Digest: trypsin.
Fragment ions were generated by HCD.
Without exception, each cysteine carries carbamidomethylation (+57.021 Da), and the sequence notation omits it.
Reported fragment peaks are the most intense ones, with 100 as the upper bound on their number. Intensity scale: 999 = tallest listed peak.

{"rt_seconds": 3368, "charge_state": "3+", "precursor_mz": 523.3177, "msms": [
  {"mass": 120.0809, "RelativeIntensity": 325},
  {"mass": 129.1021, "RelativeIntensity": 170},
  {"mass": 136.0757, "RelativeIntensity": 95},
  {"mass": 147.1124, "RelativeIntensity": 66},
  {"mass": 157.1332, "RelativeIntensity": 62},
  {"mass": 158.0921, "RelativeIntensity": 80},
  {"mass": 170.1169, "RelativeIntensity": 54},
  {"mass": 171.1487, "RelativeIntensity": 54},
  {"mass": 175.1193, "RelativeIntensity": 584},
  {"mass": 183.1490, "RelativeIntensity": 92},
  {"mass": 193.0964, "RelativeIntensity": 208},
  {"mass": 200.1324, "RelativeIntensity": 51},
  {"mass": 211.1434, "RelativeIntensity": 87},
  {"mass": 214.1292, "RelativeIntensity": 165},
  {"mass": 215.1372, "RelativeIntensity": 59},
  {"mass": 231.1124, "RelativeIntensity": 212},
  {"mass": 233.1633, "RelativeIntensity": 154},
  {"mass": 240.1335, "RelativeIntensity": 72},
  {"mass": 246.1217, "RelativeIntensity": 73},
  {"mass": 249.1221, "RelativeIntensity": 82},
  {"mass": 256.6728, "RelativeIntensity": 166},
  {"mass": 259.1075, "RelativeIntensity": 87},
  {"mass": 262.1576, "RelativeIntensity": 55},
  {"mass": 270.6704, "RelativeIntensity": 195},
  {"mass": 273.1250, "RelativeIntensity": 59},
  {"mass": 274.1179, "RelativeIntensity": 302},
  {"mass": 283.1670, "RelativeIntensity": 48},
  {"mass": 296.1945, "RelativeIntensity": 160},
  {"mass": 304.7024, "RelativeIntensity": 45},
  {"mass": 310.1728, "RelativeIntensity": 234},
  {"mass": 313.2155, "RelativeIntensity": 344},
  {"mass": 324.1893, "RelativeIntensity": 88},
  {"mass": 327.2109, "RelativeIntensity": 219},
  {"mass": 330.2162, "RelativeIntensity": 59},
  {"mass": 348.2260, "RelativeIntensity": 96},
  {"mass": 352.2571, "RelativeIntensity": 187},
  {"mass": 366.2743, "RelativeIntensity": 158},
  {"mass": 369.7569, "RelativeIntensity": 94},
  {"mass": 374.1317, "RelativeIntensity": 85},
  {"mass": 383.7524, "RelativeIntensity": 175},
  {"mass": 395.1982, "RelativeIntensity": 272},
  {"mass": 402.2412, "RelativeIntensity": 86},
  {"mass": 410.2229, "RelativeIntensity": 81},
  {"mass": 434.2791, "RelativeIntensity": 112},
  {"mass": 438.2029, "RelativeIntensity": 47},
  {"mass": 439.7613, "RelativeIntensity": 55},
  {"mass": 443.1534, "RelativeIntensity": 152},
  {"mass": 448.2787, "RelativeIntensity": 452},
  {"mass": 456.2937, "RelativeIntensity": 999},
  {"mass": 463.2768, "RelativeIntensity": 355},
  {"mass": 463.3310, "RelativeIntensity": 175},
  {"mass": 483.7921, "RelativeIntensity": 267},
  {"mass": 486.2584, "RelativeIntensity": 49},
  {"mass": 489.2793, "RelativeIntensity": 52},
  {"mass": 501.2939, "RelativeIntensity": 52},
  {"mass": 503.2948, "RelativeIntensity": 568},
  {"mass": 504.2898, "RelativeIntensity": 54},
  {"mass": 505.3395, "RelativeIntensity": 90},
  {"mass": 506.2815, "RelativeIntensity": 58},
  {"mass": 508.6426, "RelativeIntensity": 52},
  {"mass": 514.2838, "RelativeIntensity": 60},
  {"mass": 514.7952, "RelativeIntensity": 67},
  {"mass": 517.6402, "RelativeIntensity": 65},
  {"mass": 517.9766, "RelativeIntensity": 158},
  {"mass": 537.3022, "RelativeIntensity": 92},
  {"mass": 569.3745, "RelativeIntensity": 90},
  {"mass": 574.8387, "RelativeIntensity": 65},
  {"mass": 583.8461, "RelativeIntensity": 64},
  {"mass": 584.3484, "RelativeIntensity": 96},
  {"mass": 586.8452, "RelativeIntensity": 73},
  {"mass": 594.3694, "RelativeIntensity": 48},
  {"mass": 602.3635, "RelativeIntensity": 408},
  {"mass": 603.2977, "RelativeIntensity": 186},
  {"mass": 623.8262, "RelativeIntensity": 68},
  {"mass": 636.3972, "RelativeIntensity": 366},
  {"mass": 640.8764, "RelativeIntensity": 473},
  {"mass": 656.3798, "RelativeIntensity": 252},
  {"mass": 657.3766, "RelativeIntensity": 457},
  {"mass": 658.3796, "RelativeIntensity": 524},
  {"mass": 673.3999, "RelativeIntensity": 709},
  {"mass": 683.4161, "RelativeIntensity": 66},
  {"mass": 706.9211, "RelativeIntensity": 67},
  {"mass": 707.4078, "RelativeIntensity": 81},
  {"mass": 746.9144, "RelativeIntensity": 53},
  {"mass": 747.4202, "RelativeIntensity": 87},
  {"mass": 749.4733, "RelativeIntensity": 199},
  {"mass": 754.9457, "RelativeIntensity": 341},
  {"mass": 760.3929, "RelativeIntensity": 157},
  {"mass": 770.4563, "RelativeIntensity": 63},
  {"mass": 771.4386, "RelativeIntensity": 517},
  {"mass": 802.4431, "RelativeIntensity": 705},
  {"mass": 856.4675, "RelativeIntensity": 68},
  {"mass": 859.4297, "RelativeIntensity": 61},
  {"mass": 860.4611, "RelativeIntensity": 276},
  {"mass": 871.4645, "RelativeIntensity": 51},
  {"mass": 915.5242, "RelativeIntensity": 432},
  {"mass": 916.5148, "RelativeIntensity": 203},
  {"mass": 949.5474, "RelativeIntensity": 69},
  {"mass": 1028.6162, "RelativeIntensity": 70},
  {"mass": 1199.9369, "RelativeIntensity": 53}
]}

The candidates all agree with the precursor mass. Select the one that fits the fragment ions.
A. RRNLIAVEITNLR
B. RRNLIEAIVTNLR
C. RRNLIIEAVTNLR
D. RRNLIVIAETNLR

Answer C: RRNLIIEAVTNLR. Series b and y, matched ions: 11 for A, 13 for B, 17 for C and 11 for D.

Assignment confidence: almost certain, 99%
Labelled peaks: 673.3999 [y6] | 802.4431 [y7] | 175.1193 [y1] | 503.2948 [y4] | 640.8764 [b11(2+)] | 448.2787 [b7(2+)] | 915.5242 [y8] | 602.3635 [y5] | 636.3972 [b5-17] | 313.2155 [b2] | 483.7921 [b8(2+)] | 656.3798 [y6-17] | 327.2109 [b5(2+)] | 749.4733 [b6-17] | 270.6704 [b4(2+)] | 383.7524 [b6(2+)] | 214.1292 [b3(2+)] | 584.3484 [y5-18] | 402.2412 [y3] | 410.2229 [b3-17] | 158.0921 [y1-17] | 1028.6162 [y9] | 949.5474 [b8-17] | 574.8387 [b10-18(2+)] | 517.6402 [precursor-17(3+)] | 583.8461 [b10(2+)] | 262.1576 [b4-17(2+)] | 439.7613 [b7-17(2+)] | 486.2584 [y4-17]